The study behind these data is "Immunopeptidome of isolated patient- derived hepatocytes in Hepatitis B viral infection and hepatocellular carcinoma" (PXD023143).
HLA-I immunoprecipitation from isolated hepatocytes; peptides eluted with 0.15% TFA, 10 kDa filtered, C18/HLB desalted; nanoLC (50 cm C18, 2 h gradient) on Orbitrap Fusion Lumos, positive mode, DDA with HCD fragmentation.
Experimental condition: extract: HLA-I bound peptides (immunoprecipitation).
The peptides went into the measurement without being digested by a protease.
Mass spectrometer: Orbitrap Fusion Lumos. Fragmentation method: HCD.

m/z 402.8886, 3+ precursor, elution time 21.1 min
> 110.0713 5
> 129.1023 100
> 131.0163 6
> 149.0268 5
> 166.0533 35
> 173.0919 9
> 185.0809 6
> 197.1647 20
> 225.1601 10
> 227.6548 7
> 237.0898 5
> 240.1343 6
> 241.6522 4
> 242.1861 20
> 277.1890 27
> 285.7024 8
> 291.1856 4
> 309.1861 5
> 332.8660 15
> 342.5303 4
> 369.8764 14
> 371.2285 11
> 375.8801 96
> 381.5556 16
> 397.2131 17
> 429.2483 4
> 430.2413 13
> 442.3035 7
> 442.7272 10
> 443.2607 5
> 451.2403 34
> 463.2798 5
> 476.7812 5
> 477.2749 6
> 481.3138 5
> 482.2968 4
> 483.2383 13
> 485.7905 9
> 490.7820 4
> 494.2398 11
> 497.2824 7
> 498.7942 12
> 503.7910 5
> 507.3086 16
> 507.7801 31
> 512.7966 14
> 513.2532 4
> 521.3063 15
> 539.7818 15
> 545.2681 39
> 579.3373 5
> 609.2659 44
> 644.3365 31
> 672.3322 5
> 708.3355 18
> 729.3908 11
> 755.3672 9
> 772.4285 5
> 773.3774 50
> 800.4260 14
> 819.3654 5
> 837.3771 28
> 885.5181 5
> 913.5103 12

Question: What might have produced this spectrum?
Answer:
1) KLKEVDRTAM[+15.9949] (99%)

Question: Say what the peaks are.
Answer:
ion	m/z
y1	166.0533
y2-CH4SO	173.0919
b2-NH3	225.1601
y2	237.0898
b4-NH3 2+	241.6522
b2	242.1861
b5-NH3 2+	291.1856
int LKE	371.2285
p-CH4SO 3+	381.5556
p-NH3 3+	397.2131
y4-CH4SO	430.2413
y8-CH4SO 2+	451.2403
b8-H2O 2+	476.7812
b8-NH3 2+	477.2749
b4-H2O	481.3138
b4-NH3	482.2968
y8 2+	483.2383
b8 2+	485.7905
y4	494.2398
y9-CH4SO 2+	507.7801
b9-NH3 2+	512.7966
b9 2+	521.3063
y9 2+	539.7818
y5-CH4SO	545.2681
y5	609.2659
y6-CH4SO	644.3365
y6	708.3355
y7-CH4SO	773.3774
y7-H2O	819.3654
y7	837.3771